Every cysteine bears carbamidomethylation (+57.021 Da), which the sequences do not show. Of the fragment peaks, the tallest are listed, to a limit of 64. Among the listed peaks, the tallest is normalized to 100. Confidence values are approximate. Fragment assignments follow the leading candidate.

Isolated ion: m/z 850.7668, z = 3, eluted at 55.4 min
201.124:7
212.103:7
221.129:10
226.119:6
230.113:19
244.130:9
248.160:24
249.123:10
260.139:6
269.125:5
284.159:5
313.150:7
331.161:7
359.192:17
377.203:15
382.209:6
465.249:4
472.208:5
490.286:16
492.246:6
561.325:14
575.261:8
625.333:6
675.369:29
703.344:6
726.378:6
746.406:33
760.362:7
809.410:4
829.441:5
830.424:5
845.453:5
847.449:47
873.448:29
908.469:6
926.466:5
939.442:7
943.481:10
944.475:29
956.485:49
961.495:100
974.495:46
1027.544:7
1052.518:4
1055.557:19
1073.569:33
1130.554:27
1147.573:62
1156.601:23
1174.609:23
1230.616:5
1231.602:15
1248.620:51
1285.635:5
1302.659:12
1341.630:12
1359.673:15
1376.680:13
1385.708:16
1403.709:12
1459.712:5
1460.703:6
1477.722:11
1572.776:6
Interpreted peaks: 201.12: int TV; 212.10: int PN; 221.13: a2; 230.11: int TQ; 244.13: int DK; 248.16: y2; 249.12: b2; 269.13: int PNG; 313.15: int TQT-H2O; 331.16: int TQT; 359.19: y3-H2O; 377.20: y3; 382.21: int PNGL; 490.29: y4; 492.25: b4; 561.33: y5; 675.37: y6; 703.34: b6; 746.41: y7; 760.36: b7; 829.44: y8-H2O; 830.42: y8-NH3; 845.45: a8; 847.45: y8; 873.45: b8; 943.48: y9-H2O; 944.48: y9-NH3; 956.49: b9-H2O; 961.50: y9; 974.50: b9; 1055.56: b10-H2O; 1073.57: b10; 1130.55: y10-NH3; 1147.57: y10; 1156.60: b11-H2O; 1174.61: b11; 1230.62: y11-H2O; 1231.60: y11-NH3; 1248.62: y11; 1285.64: b12-NH3; 1302.66: b12; 1376.68: y12; 1385.71: b13-H2O; 1403.71: b13; 1459.71: y13-H2O; 1460.70: y13-NH3; 1477.72: y13; 1572.78: b14-NH3
Leading candidate: FTDKPNGLTVTQTWNTANALETK
Probability: 0.99
Precursor mass error: +0.9 ppm | Bond coverage: 18 of 22 | Protein match: Mitochondrial outer membrane protein porin (SMACR_05582, A0A8S8ZFN7) | Residues whose order the peaks leave open: F1-T2, D3-K4, P5-N6, T22-K23

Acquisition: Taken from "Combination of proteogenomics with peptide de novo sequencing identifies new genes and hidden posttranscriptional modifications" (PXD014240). Sample: Sordaria macrospora. Sample conditions: strain: R19027 (wild type); genotype: wild type; genome: PRJNA391581; material: mycelium; time: 7 days; medium: BMM liquid medium; method: trypsin digestion, pH 8. Proteins were cut into peptides with trypsin.